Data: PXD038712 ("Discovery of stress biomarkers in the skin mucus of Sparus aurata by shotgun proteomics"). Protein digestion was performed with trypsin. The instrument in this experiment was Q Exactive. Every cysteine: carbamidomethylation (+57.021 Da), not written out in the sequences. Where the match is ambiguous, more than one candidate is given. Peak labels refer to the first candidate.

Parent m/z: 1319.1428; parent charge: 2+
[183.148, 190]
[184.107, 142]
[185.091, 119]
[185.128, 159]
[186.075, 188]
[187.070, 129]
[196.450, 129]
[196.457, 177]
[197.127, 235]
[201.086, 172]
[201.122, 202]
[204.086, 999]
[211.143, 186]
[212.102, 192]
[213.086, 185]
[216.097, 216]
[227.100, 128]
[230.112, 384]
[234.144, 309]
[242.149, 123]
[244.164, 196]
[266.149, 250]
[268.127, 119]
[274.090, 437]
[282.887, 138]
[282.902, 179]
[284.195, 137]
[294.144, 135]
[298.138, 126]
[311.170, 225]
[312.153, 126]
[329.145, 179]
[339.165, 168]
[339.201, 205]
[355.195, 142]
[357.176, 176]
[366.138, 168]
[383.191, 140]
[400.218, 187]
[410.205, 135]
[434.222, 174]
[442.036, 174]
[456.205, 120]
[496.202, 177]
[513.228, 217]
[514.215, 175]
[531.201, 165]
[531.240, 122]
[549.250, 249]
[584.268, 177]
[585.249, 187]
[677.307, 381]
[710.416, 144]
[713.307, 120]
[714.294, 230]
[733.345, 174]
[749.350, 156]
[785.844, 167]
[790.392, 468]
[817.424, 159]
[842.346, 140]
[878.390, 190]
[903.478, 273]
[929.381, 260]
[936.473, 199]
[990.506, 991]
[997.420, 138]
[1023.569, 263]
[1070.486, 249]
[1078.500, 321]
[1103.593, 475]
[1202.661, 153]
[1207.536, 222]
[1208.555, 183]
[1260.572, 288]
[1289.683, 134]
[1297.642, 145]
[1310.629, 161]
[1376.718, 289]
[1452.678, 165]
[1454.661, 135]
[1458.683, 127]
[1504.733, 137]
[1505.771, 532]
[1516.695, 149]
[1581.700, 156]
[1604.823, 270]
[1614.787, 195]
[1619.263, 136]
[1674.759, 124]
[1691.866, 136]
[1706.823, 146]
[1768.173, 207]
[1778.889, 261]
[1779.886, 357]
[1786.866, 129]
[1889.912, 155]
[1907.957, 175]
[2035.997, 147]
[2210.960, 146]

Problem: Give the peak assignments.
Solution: 234.144 (y2); 434.222 (y4); 549.250 (y5); 677.307 (y6); 790.392 (y7); 903.478 (y8); 990.506 (y9); 1103.593 (y10); 1202.661 (y11); 1289.683 (y12); 1376.718 (y13); 1505.771 (y14); 1604.823 (y15); 1691.866 (y16); 1778.889 (y17); 2035.997 (y19); 230.112 (b2); 531.240 (b5); 1889.912 (y18-NH3); 212.102 (b2-H2O); 213.086 (b2-NH3); 311.170 (b3-H2O); 312.153 (b3-NH3); 513.228 (b5-H2O); 514.215 (b5-NH3); 584.268 (b6-H2O); 585.249 (b6-NH3); 713.307 (b7-H2O); 714.294 (b7-NH3); 842.346 (b8-NH3); 929.381 (b9-NH3); 1310.629 (precursor-NH3^2); 329.145 (AEQ internal); 357.176 (LQD internal); 1779.886 (y17 iso1)

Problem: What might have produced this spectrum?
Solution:
  QTVSDAEQSSVESSVISLLQDAESK (prob. 99%)

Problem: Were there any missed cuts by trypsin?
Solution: There are none.

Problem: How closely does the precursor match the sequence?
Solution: By calculation the m/z is 1319.1405, which means an error of +1.7 ppm.

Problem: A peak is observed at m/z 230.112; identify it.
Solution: The m/z 230.112 peak is b2, meaning the first 2 residues (QT), charge 1+.

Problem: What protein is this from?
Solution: WD repeat-containing protein 11 (WDR11, A0A671XGM0), residues 642 to 666.